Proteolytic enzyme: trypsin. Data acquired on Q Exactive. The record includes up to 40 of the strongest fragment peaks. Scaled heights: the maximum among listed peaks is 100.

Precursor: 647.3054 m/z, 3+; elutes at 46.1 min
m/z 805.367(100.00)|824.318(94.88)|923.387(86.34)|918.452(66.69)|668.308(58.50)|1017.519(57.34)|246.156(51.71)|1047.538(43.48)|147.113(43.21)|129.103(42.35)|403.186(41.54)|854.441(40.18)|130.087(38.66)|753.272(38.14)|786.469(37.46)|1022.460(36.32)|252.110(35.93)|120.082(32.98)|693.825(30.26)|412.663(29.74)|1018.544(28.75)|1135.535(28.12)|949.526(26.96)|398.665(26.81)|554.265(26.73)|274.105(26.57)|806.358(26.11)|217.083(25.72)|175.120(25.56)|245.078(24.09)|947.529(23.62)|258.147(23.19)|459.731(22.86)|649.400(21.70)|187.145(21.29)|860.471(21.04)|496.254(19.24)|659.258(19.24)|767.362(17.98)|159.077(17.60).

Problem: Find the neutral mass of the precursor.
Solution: 1938.894 Da. Working: subtract the proton mass 1.00728 from the m/z, then multiply by 3.

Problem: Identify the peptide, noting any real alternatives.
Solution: DEEHNQAVVLHNFMEK
Confidence: 99%

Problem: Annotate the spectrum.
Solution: 120.082 Imm-F, 129.103 y1-H2O, 130.087 y1-NH3, 147.113 y1, 217.083 a2, 245.078 b2, 252.110 internal-HN, 258.147 y2-H2O, 403.186 y6++, 412.663 b7++, 459.731 y7++, 554.265 y4, 668.308 y5, 693.825 b12++, 767.362 b13++, 805.367 y6, 824.318 b7, 918.452 y7, 923.387 b8, 1017.519 y8, 1022.460 b9, 1135.535 b10

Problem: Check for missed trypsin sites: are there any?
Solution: No.

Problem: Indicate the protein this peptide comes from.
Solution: Uroporphyrin-III C-methyltransferase (BruAb2_0745, Q577N7), residues 100 to 115.

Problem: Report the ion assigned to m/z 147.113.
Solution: m/z 147.113, ion y1, the last residue (K), charge 1+.